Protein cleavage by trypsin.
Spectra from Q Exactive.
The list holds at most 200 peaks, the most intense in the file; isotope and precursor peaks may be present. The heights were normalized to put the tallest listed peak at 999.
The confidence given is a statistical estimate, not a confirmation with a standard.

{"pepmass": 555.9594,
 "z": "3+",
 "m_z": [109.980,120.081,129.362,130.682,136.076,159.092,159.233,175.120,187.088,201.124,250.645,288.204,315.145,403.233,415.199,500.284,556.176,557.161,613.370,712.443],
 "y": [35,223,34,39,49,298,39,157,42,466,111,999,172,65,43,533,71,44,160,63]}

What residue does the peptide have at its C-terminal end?
Arginine [R].

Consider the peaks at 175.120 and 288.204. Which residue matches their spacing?
They sit 113.084 apart, and that matches leucine or isoleucine (L/I) (residue mass 113.084).

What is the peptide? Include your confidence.
DIWQYFTVLPDIR
Reliability: 99%

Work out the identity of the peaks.
120.081 (F immonium), 136.076 (Y immonium), 159.092 (W immonium), 175.120 (y1+), 201.124 (a2+), 250.645 (y4++), 288.204 (y2+), 315.145 (internal-WQ), 403.233 (y3+), 415.199 (b3+), 500.284 (y4+), 613.370 (y5+), 712.443 (y6+)

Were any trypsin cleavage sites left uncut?
None.